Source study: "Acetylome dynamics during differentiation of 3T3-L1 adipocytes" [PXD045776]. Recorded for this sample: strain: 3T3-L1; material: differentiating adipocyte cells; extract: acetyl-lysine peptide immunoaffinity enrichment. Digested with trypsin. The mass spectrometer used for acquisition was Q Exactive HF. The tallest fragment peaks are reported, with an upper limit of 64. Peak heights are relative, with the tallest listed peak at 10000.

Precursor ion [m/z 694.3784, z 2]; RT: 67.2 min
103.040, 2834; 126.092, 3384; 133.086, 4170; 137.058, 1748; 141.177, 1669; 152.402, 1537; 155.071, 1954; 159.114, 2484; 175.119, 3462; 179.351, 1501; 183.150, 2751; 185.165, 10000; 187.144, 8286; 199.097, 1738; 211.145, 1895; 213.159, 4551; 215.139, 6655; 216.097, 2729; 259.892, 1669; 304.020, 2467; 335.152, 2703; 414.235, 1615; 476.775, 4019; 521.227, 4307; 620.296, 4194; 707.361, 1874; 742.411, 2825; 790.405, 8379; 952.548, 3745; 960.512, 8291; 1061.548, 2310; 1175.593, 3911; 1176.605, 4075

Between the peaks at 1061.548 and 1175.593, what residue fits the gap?
A difference of 114.045 is observed; it matches asparagine (N), residue mass 114.043.

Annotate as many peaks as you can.
175.119  y1 +R
335.152  y2 +C(cam)
521.227  y3 +W
620.296  y4 +V
790.405  y5 +K(ac)
960.512  y7 +GI
1061.548  y8 +T
1175.593  y9 +N
213.159  b2 +VI
185.165  a2
216.097  NT internal
126.092  immonium K(ac)-NH3
1176.605  y9 isotope

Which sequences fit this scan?
VINTGIK(ac)VWC(cam)R 99%

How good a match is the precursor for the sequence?
Calc. m/z 694.3794, error -1.4 ppm.

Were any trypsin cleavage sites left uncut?
Count: 0.

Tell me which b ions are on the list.
b2.